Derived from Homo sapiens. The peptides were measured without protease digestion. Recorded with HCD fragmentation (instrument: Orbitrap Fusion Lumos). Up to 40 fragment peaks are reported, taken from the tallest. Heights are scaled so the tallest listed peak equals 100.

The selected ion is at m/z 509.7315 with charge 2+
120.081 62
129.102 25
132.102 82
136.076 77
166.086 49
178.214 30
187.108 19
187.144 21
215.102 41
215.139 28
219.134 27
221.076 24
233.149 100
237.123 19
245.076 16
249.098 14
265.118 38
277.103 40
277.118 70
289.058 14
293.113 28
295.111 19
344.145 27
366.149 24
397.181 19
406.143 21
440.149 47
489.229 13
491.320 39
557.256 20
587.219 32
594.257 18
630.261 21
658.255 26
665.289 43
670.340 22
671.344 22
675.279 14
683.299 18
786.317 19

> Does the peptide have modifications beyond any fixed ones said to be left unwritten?
Yes. Modification(s): oxidation on M3.

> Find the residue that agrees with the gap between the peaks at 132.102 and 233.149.
Gap: 101.047 | Match: threonine (T) | Residue mass: 101.048

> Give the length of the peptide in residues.
Its length is 8 residues.

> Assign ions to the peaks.
120.08 immonium F, 132.10 y1, 136.08 immonium Y, 215.14 y2-18, 233.15 y2, 265.12 a2, 293.11 b2, 295.11 int. M[Oxidation]F, 366.15 int. M[Oxidation]FA, 440.15 b3, 587.22 b4, 594.26 b5-64, 630.26 a5, 658.26 b5, 786.32 b6

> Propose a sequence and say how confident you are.
YEM[Oxidation]FAQTL
Estimated probability: 0.99

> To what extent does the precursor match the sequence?
Referenced to the computed m/z of 509.7311, the error is +0.7 ppm.

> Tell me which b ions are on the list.
b2, b3, b4, b5 and b6.

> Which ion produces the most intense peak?
The ion y2 accounts for m/z 233.149: the last 2 residues (TL), charge 1+.

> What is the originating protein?
Transitional endoplasmic reticulum ATPase (VCP, P55072), residues 755 to 762.